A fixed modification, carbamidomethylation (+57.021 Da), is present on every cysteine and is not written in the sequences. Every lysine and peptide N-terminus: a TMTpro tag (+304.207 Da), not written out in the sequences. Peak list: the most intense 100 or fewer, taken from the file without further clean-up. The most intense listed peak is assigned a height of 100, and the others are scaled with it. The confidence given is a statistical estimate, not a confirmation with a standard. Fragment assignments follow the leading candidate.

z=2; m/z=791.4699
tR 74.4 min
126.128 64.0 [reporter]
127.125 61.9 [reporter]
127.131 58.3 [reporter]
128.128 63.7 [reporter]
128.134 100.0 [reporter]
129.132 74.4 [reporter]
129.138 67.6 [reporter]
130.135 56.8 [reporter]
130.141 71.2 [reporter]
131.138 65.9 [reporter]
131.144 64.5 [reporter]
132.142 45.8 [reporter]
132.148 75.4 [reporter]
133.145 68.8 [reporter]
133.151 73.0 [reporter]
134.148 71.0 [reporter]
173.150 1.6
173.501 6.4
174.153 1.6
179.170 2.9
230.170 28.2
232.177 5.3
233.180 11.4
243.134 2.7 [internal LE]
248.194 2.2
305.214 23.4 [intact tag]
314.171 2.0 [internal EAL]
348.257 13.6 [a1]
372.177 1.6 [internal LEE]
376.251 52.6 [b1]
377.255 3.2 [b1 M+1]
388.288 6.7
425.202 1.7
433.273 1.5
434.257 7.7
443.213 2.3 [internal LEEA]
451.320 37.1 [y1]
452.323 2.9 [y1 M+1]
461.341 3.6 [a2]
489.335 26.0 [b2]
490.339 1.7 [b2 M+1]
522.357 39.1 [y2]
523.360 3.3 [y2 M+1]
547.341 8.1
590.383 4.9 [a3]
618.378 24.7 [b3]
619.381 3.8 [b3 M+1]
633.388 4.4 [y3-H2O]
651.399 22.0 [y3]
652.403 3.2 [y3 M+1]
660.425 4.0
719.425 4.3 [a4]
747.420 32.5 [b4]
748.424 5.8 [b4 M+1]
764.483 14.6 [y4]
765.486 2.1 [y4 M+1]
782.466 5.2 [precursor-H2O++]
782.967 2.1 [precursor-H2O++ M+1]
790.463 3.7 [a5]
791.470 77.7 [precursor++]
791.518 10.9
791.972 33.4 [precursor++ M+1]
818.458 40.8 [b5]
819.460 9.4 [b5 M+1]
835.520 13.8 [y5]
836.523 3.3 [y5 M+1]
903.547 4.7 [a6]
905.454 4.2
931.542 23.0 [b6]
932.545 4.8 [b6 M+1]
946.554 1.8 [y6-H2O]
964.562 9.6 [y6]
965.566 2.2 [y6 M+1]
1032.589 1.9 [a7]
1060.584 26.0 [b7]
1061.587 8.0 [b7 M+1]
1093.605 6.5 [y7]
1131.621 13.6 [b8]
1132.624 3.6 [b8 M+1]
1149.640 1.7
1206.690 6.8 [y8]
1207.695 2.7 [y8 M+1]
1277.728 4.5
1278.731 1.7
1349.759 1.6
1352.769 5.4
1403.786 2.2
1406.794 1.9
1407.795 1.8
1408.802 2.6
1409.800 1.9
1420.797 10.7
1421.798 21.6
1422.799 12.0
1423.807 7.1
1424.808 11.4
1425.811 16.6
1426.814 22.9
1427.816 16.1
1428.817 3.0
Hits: {"ALEEALEAK": "99%"}
Chemical formula: C58[13C]14H122N12[15N]4O22
Mass error: -1.2 ppm
Explained intensity: 87%
Backbone bonds with an ion: 8 of 8
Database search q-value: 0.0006
Stretches of unproven order: none

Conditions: Taxon: Rattus norvegicus. Conditions of this sample: material: whole brain. Proteins were digested with trypsin. Instrument = Orbitrap Fusion; fragmentation = HCD.